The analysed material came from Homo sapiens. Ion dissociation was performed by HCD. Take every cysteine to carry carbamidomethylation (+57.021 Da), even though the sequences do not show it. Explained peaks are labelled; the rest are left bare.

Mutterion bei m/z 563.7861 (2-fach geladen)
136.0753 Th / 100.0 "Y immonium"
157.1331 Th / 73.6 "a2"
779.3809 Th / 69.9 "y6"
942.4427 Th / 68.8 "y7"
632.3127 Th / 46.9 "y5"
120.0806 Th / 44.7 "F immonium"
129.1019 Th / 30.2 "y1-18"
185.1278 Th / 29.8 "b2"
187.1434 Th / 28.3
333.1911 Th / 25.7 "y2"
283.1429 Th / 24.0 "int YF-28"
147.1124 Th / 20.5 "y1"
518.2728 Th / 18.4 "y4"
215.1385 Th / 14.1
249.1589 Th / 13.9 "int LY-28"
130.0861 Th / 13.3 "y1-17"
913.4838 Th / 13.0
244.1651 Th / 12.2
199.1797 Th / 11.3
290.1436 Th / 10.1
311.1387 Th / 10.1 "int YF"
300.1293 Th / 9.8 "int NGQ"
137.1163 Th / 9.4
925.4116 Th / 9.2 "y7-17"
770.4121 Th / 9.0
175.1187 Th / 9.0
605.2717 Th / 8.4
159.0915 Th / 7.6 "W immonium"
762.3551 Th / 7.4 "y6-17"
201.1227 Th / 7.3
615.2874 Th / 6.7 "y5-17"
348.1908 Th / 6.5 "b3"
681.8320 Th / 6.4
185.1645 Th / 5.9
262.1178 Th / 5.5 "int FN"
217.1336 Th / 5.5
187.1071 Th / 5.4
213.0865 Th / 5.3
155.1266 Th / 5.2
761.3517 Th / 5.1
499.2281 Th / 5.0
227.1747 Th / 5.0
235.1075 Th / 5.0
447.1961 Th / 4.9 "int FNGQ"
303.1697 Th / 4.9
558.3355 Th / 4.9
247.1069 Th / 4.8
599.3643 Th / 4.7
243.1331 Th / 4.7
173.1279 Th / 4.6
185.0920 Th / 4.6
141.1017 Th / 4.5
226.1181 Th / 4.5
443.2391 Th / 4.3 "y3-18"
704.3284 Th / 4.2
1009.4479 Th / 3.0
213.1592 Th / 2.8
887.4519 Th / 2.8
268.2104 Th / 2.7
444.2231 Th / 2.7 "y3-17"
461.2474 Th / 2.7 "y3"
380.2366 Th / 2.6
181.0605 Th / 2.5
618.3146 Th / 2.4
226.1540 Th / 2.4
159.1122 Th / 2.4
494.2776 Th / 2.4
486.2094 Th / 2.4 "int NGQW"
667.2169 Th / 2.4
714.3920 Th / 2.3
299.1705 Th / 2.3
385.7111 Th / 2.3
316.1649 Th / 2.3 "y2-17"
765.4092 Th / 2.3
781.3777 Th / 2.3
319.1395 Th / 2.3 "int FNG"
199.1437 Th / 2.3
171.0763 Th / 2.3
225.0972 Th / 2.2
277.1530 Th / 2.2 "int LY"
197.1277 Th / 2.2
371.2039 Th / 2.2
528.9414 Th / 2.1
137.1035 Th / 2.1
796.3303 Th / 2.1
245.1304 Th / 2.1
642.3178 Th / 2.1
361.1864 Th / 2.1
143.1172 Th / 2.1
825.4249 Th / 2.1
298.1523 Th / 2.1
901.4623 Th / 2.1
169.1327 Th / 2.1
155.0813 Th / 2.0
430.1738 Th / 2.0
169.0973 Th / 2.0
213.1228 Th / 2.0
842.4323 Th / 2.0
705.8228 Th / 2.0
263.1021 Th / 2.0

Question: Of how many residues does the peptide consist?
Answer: 9 residues long.

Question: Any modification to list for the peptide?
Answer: None.

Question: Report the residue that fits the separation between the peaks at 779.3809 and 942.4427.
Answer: A gap of 163.0618 fits tyrosine (Y), residue mass 163.0633.

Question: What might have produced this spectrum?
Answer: ALYFNGQWK - 99%

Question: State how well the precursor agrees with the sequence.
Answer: The computed m/z is 563.7876; the error is therefore -2.7 ppm.